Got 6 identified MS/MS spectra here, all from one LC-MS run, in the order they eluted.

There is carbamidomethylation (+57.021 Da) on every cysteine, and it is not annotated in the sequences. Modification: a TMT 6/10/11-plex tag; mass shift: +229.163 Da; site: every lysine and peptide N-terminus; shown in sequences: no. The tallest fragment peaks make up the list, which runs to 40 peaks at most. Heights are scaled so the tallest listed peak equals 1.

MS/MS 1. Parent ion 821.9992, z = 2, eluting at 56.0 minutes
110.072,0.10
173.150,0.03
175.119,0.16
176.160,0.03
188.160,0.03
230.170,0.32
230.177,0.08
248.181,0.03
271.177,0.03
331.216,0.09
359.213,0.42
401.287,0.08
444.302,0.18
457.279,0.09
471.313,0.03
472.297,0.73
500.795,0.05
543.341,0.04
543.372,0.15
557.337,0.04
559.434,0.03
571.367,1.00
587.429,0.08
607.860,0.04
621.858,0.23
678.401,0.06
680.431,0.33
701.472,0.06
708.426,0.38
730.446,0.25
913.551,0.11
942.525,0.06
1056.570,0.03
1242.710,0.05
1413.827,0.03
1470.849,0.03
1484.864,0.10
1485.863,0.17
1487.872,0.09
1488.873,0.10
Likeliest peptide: KNPDSLELIR, probability 0.99
Explained intensity: 28%; Bonds covered: 8 of 9; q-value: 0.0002; Protein's organism: Homo sapiens
Assigned peaks:
- 175.12: y1
- 230.17: intact tag
- 271.18: y2-NH3
- 401.29: y3
- 500.80: b5++
- 557.34: b6++
- 559.43: a1
- 587.43: b1
- 621.86: b7++
- 678.40: b8++
- 701.47: b2
- 730.45: y6
- 913.55: b4
- 942.53: y8
- 1056.57: y9
- 1242.71: b7

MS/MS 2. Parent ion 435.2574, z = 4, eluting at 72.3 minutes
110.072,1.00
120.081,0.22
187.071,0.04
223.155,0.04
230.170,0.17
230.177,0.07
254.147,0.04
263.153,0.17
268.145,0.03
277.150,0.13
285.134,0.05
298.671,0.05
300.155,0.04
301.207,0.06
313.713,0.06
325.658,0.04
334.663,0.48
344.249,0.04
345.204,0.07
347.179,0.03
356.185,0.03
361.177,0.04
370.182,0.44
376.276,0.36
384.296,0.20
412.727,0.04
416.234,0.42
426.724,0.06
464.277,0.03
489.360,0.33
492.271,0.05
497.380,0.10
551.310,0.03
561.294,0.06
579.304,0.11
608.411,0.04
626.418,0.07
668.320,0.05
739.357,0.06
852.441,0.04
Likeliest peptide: ADHDALLFHLK, probability 0.99
Explained intensity: 78%; Bonds covered: 9 of 10; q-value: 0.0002; Protein's organism: Homo sapiens
Assigned peaks:
- 110.07: imm(H)
- 120.08: imm(F)
- 187.07: int(DA)
- 230.17: intact tag
- 268.15: b3-H2O++
- 277.15: b3++
- 285.13: int(FH)
- 300.16: int(DAL)
- 301.21: b1
- 313.71: y3++
- 325.66: b4-H2O++
- 334.66: b4++
- 361.18: b5-H2O++
- 370.18: b5++
- 376.28: y1
- 416.23: b2
- 426.72: b6++
- 489.36: y2
- 608.41: y3-H2O
- 626.42: y3
- 668.32: b4
- 739.36: b5
- 852.44: b6

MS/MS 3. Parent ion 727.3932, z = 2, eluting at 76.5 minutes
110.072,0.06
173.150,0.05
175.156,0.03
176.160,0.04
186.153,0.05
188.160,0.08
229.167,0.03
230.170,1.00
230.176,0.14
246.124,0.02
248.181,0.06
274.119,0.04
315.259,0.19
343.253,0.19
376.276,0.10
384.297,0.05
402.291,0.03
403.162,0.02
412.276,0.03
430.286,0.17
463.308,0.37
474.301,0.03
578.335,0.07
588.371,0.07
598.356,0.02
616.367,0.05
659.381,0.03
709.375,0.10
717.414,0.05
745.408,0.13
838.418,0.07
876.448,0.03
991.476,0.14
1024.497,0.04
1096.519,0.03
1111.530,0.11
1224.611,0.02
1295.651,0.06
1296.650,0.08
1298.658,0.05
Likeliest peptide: ISWEMDSK, probability 0.99
Explained intensity: 78%; Bonds covered: 7 of 7; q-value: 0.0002; Protein's organism: Homo sapiens
Assigned peaks:
- 230.17: intact tag
- 246.12: int(SW-CO)
- 274.12: int(SW)
- 315.26: a1
- 343.25: b1
- 376.28: y1
- 402.29: a2
- 403.16: int(SWE)
- 412.28: b2-H2O
- 430.29: b2
- 463.31: y2
- 578.34: y3
- 588.37: a3
- 598.36: b3-H2O
- 616.37: b3
- 709.38: y4
- 717.41: a4
- 745.41: b4
- 838.42: y5
- 876.45: b5
- 991.48: b6
- 1024.50: y6
- 1111.53: y7

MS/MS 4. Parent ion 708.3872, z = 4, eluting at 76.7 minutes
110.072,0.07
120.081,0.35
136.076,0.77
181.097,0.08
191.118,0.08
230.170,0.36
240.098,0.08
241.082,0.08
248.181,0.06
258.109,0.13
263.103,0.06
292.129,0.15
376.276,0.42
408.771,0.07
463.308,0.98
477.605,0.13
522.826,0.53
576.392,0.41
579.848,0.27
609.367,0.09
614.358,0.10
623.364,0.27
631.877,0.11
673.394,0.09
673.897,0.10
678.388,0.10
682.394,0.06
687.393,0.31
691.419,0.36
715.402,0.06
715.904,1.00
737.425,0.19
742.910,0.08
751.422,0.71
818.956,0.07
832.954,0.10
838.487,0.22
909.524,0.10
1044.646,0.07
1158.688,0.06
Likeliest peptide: KQTIDNSQGAYQEAFDISK, probability 0.99
Explained intensity: 86%; Bonds covered: 14 of 18; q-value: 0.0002; Protein's organism: Homo sapiens
Assigned peaks:
- 120.08: imm(F)
- 136.08: imm(Y)
- 230.17: intact tag
- 240.10: int(QE-H2O)
- 258.11: int(QE)
- 263.10: int(FD)
- 292.13: int(YQ)
- 376.28: y1
- 408.77: b3++
- 463.31: y2
- 522.83: b5++
- 576.39: y3
- 579.85: b6++
- 614.36: b7-H2O++
- 623.36: b7++
- 678.39: b8-H2O++
- 687.39: b8++
- 691.42: y4
- 715.90: b9++
- 742.91: b10-NH3++
- 751.42: b10++
- 832.95: b11++
- 838.49: y5
- 909.52: y6
- 1044.65: b5
- 1158.69: b6

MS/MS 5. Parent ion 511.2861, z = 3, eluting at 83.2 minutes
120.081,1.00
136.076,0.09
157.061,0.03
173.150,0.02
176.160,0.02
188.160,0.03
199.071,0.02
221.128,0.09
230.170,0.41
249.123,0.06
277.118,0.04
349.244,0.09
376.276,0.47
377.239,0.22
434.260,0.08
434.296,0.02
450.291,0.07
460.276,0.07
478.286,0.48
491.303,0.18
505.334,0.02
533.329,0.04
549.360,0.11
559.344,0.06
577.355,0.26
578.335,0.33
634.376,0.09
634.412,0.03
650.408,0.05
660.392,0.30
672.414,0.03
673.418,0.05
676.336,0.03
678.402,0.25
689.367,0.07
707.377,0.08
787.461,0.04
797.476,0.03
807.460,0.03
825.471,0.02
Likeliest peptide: FTVTFESDK, probability 0.99
Explained intensity: 88%; Bonds covered: 8 of 8; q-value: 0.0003; Protein's organism: Homo sapiens
Assigned peaks:
- 120.08: imm(F)
- 221.13: int(TF-CO)
- 230.17: intact tag
- 249.12: int(TF)
- 277.12: int(FE)
- 349.24: a1
- 376.28: y1
- 377.24: b1
- 450.29: a2
- 460.28: b2-H2O
- 478.29: b2
- 491.30: y2
- 549.36: a3
- 559.34: b3-H2O
- 577.36: b3
- 578.34: y3
- 650.41: a4
- 660.39: b4-H2O
- 678.40: b4
- 689.37: y4-H2O
- 707.38: y4
- 797.48: a5
- 807.46: b5-H2O
- 825.47: b5

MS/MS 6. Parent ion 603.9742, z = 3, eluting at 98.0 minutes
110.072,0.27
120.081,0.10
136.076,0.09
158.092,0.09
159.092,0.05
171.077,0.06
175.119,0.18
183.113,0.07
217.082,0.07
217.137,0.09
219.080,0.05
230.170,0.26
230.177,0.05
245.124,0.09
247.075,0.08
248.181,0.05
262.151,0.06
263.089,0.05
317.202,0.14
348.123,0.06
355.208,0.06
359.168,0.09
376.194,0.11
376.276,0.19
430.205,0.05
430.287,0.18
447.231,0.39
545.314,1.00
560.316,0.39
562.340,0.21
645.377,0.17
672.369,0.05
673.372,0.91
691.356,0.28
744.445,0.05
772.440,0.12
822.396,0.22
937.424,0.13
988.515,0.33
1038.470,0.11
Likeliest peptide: SLDQVTDMMIANSR, probability 0.99
Explained intensity: 81%; Bonds covered: 13 of 13; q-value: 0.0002; Protein's organism: Homo sapiens
Assigned peaks:
- 158.09: y1-NH3
- 175.12: y1
- 217.08: int(TD)
- 219.08: int(DM-CO)
- 230.17: intact tag
- 245.12: y2-NH3
- 247.08: int(DM)
- 262.15: y2
- 263.09: int(MM)
- 317.20: b1
- 348.12: int(TDM)
- 359.17: y3-NH3
- 376.19: y3
- 430.21: y4-NH3
- 430.29: b2
- 447.23: y4
- 545.31: b3
- 560.32: y5
- 645.38: a4
- 673.37: b4
- 691.36: y6
- 744.45: a5
- 772.44: b5
- 822.40: y7
- 937.42: y8
- 988.52: b7
- 1038.47: y9

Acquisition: The sample derives from Homo sapiens. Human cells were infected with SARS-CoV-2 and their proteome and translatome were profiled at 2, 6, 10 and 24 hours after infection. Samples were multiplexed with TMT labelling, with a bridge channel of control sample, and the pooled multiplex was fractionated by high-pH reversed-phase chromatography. For digestion, trypsin was used. Fragmentation: HCD; instrument: Q Exactive HF.